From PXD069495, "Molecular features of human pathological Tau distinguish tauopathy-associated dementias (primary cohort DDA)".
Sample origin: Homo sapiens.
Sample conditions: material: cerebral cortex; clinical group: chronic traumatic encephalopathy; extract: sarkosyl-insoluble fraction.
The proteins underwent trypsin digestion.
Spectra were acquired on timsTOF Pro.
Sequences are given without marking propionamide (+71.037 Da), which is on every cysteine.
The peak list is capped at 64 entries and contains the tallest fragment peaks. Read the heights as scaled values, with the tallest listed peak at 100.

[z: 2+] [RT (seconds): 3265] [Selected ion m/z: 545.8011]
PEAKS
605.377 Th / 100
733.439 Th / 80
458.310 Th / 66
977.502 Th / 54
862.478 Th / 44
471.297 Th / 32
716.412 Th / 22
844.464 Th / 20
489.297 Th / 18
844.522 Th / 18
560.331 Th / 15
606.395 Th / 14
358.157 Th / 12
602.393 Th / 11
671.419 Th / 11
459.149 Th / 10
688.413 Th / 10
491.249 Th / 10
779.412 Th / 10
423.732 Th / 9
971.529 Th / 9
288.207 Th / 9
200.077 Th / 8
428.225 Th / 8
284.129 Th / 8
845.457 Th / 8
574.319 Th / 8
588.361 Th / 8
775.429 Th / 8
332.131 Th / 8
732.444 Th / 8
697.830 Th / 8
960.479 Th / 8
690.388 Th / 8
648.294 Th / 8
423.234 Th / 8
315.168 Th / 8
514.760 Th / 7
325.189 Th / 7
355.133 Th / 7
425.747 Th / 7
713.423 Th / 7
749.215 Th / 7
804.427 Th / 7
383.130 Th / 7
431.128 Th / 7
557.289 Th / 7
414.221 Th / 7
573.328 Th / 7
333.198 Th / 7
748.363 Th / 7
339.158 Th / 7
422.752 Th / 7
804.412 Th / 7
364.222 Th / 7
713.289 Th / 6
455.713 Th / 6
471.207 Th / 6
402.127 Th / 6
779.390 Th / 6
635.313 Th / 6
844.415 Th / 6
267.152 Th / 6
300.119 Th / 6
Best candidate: LDEQFAVLR - 99%
Mods: none
Formula: C49H79N13O15
Theoretical neutral mass: 1089.5819 Da
Error: +5.3 ppm
Share of listed intensity explained: 49%
Bond coverage: 6 of 8
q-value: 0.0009
Source protein: Huntingtin-interacting protein 1-related protein (HIP1R, O75146)
Location: 617-625
Species: Homo sapiens
Precursor neutral mass: 1089.588 Da
Cleavage: one end was not made by the enzyme
Order not fixed by the main ion series: A6-V7, L8-R9
Labelled peaks:
- y2, 288.207
- b3, 358.157
- y7-NH3^2+, 423.234
- y4, 458.310
- y5-NH3, 588.361
- y5, 605.377
- y6-NH3, 716.412
- y6, 733.439
- y7-H2O, 844.464
- y7-NH3, 845.457
- y7, 862.478
- y8-NH3, 960.479
- y8, 977.502